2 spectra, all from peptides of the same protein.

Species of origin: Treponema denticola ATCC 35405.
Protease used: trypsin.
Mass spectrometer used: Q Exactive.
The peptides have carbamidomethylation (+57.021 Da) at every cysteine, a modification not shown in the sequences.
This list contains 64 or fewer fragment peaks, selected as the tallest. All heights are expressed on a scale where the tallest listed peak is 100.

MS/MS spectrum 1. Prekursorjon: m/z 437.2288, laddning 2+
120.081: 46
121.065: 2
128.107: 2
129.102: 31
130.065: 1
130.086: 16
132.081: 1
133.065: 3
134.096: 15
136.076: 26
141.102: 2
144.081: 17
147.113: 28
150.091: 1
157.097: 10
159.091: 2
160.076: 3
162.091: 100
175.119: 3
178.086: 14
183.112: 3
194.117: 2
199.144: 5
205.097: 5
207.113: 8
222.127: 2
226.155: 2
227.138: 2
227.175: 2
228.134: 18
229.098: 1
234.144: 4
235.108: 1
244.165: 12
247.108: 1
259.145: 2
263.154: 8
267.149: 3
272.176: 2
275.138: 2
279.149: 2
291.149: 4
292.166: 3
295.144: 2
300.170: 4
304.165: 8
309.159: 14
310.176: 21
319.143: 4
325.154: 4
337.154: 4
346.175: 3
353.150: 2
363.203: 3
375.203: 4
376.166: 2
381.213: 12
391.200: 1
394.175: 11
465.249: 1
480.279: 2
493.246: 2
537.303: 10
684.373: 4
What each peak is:
120.081  Imm-F
129.102  y1-H2O
130.086  y1-NH3
136.076  Imm-Y
147.113  y1
157.097  int GV
162.091  a1
205.097  int FG
207.113  int AY-CO
228.134  int GVA
235.108  int AY
292.166  y2-H2O
304.165  int FGV
309.159  a2
310.176  y2
319.143  b2-H2O
337.154  b2
363.203  y3-H2O
375.203  int FGVA
376.166  b3-H2O
381.213  y3
391.200  int GVAY
394.175  b3
465.249  a4
480.279  y4
493.246  b4
537.303  y5
684.373  y6
Possible sequences: {"(ac)-FFGVAYK": 0.90}

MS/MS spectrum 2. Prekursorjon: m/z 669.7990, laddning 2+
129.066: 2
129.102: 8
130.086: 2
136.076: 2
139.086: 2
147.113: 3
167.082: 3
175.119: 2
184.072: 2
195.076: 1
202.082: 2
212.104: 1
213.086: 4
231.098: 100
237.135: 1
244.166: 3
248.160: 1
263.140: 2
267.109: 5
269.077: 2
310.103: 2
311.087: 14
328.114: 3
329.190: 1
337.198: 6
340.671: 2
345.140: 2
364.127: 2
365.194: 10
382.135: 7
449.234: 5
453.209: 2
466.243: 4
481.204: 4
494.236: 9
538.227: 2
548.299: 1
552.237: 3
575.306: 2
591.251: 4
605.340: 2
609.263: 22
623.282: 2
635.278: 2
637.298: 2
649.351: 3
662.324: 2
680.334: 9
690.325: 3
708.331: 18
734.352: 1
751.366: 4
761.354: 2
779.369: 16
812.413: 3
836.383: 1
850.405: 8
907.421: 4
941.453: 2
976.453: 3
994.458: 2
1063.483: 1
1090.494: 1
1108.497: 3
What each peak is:
129.066  b2
184.072  int SN-H2O
202.082  int SN
212.104  int NP
213.086  y2-H2O
231.098  y2
237.135  int VH
267.109  int HE
328.114  y3-NH3
337.198  a4
345.140  y3
364.127  int HED-H2O
365.194  b4
382.135  int HED
466.243  a5
481.204  int VHED
494.236  b5
591.251  b6-H2O
609.263  b6
680.334  a7
690.325  b7-H2O
708.331  b7
761.354  b8-H2O
779.369  b8
850.405  b9
907.421  b10
976.453  b11-H2O
994.458  b11
1090.494  b12-H2O
1108.497  b12
Possible sequences: {"AGVHEDVAAGSNPD": 0.99}

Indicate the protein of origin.
Major outer sheath protein (TDE_0405, F7IWF6).

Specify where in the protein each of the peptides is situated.
AGVHEDVAAGSNPD (309-322), FFGVAYK (483-489).

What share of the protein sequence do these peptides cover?
Coverage 4% (21/543 residues).